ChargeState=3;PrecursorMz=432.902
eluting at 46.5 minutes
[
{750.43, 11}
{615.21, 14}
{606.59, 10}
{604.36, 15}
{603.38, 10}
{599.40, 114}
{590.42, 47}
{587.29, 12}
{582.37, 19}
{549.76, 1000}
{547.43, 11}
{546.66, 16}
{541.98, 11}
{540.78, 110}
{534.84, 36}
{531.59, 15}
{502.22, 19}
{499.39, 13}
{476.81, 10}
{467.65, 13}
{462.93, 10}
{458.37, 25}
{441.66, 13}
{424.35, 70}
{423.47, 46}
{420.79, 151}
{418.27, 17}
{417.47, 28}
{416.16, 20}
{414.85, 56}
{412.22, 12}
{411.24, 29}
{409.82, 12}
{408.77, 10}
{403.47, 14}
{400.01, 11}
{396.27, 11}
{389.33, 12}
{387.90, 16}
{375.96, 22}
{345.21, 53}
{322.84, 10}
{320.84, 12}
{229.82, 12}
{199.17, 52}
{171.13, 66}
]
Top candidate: VVTDHGTEIGIR
Certainty: 99%
Explained intensity: 65% | Residues the ladder does not order: T3-E8, G10-R12
Fragment matches:
345.21 → y3
458.37 → y4
549.76 → y10^2
599.40 → y11^2
199.17 → b2
540.78 → y10-H2O^2
590.42 → y11-H2O^2
411.24 → b8-H2O^2
171.13 → a2

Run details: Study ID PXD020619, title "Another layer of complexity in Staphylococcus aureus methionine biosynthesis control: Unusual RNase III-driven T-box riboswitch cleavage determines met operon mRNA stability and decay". Taxon: Staphylococcus aureus subsp. aureus str. Newman. The digest was prepared with trypsin. The experiment used CID for fragmentation. Fragment masses are of low resolution, good to about 0.5 m/z.